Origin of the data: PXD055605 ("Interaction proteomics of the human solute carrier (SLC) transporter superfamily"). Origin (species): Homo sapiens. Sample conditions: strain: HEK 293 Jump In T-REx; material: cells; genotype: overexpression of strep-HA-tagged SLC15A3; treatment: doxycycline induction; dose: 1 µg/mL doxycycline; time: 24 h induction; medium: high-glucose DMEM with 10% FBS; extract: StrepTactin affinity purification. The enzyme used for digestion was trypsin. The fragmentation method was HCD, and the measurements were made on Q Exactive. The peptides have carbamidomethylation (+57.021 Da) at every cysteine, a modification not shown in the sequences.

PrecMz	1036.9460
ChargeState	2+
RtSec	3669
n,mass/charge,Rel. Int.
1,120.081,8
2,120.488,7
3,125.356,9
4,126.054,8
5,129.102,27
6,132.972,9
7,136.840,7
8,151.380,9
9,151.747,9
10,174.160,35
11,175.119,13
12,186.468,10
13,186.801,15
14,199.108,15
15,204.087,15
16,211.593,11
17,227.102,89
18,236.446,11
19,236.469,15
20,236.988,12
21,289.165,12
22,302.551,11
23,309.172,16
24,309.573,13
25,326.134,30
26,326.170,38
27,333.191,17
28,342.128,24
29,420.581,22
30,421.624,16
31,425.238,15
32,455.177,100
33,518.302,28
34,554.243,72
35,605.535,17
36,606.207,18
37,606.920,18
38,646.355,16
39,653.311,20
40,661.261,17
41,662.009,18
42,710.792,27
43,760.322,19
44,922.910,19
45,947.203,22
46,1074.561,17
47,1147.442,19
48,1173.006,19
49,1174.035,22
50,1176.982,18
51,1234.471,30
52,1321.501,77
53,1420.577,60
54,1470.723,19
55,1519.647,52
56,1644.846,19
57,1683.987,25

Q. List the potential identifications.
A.
  [Acetyl]-ADPEVVVSSCSSHEEENR [confident]

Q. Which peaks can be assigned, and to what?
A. y1 175.119, PE-CO internal 199.108, PE internal 227.102, y2 289.165, b3 326.134, PEV internal 326.170, DPE internal 342.128, PEVV internal 425.238, b4 455.177, b5 554.243, b6 653.311, y11 2+ 661.261, y12 2+ 710.792, y13 2+ 760.322, y16 2+ 922.910, y9 1147.442, y10 1234.471, y11 1321.501, y12 1420.577, y13 1519.647

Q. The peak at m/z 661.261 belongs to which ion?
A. The m/z 661.261 peak is y11 2+, meaning the last 11 residues (SSCSSHEEENR), charge 2+.

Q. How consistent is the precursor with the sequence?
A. The calculated m/z equals 1036.9449; accordingly, the error equals +1.0 ppm.

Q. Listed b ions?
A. b3, b4, b5 and b6.